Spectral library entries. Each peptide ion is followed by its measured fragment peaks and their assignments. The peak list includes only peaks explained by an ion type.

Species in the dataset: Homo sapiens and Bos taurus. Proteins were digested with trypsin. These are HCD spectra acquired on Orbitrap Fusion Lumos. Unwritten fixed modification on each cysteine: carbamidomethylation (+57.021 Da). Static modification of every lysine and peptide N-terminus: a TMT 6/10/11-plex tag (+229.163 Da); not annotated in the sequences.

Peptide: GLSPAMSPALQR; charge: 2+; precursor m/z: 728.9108
175.119	170	y1
230.170	999	whole tag
256.129	122	internal-SPA
259.197	64	a1
282.181	34	internal-PAL
286.151	56	y2-NH3
287.192	272	b1
300.138	31	internal-PAM
303.178	48	y2
372.281	223	a2
387.171	40	internal-SPAM
400.276	234	b2
410.239	27	internal-PALQ
416.263	28	y3
459.314	93	a3
469.298	61	b3-H2O
487.308	270	b3
555.260	33	internal-PAMSPA
567.326	82	y5-NH3
627.404	113	a5
655.399	337	b5
671.385	29	y6
758.445	61	a6
786.440	148	b6
802.425	50	y7
845.476	47	a7
855.462	72	b7-H2O
873.471	182	b7
970.516	170	b8
1013.564	39	a9
1041.562	70	b9
1057.549	124	y10
1170.632	40	y11
Confidence: high, 99%